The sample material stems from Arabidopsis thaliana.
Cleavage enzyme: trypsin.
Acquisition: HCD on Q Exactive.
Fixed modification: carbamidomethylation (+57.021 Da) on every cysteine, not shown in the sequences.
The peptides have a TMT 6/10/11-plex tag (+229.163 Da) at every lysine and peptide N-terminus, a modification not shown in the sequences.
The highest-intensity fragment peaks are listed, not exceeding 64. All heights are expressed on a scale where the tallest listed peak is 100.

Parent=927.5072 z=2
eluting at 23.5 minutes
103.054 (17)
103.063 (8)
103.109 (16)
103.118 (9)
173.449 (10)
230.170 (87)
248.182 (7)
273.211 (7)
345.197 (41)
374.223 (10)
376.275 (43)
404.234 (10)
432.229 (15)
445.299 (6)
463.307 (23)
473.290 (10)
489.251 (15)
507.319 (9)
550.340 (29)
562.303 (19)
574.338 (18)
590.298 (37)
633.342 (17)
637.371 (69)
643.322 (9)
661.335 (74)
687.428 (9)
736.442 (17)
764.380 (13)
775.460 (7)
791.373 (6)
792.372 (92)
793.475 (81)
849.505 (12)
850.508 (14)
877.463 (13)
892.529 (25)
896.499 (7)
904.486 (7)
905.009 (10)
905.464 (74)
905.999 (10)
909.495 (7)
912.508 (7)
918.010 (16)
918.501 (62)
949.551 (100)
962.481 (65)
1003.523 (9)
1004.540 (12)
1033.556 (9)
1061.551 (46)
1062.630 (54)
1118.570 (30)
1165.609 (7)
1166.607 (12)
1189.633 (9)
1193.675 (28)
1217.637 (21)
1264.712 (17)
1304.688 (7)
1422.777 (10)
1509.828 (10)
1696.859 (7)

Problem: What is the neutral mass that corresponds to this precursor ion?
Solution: 1853.000 Da, where the mass equals 2 times (m/z − 1.00728).

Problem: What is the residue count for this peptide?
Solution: Residues: 15.

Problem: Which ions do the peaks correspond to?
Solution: 376.275 y1 +K; 463.307 y2 +S; 550.340 y3 +S; 637.371 y4 +S; 736.442 y5 +V; 892.529 y7 +VG; 949.551 y8 +G; 1062.630 y9 +L; 1193.675 y10 +M; 1264.712 y11 +A; 1422.777 y13 +GT; 345.197 b1 +D; 432.229 b2 +S; 489.251 b3 +G; 590.298 b4 +T; 661.335 b5 +A; 792.372 b6 +M; 905.464 b7 +L; 962.481 b8 +G; 1061.551 b9 +V; 1118.570 b10 +G; 1217.637 b11 +V; 445.299 y2-H2O; 643.322 b5-H2O; 404.234 a2; 562.303 a4; 633.342 a5; 764.380 a6; 877.463 a7; 1033.556 a9; 918.501 parent-H2O^2; 230.170 cleaved tag

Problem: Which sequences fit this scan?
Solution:
#1 DSGTAMLGVGVSSSK: 99%

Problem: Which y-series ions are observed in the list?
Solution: y1, y2, y3, y4, y5, y7, y8, y9, y10, y11 and y13.

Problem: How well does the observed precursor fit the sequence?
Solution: Referenced to the computed m/z of 927.5058, the error is +1.5 ppm.